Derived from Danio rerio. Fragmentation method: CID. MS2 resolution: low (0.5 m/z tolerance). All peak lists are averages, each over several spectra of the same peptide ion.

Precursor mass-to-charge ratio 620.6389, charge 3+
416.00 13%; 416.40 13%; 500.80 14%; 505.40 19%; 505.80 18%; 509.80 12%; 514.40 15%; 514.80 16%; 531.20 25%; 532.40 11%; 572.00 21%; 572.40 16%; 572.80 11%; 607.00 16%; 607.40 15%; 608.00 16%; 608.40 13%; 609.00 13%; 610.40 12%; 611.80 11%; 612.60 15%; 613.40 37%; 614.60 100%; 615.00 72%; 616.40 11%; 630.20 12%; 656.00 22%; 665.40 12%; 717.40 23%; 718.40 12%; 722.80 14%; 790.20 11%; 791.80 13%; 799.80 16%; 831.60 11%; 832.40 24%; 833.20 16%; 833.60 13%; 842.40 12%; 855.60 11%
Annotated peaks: 416.40 -> y(4), 531.20 -> y(5), 630.20 -> y(6), 717.40 -> y(7), 832.40 -> y(8), 509.80 -> y(10)^2, 842.40 -> b(7), 514.80 -> b(9)^2, 572.40 -> b(10)^2, 665.40 -> b(12)^2, 722.80 -> b(13)^2, 613.40 -> y(6)-NH3, 614.60 -> prec-H2O^3, 718.40 -> y(7)+i
Peptide candidates:
1. DFVDHVESVDSVDGVLK (0.99)
Chemical formula: C81H126N20O30
Matched intensity: 43%